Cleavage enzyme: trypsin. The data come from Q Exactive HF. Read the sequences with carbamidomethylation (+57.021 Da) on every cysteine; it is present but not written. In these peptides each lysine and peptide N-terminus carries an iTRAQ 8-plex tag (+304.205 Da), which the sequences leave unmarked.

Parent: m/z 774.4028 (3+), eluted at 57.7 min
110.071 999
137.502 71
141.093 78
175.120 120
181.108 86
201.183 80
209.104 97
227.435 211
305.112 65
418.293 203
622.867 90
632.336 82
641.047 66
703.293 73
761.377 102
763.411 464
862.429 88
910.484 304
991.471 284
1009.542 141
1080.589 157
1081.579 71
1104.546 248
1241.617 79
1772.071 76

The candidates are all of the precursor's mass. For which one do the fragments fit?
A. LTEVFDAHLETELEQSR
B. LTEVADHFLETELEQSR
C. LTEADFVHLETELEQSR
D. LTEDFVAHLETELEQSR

D, that is, LTEDFVAHLETELEQSR. Matching the b and y ions to the spectrum gives 10 for A, 7 for B, 9 for C and 12 for D.

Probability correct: 0.99
Marked peaks: imm(H) = 110.071, y1 = 175.120, AH-CO internal = 181.108, AH internal = 209.104, b1 = 418.293, y5 = 632.336, y6 = 761.377, b4 = 763.411, y7 = 862.429, b5 = 910.484, y8 = 991.471, b6 = 1009.542, b7 = 1080.589, y9 = 1104.546, y10 = 1241.617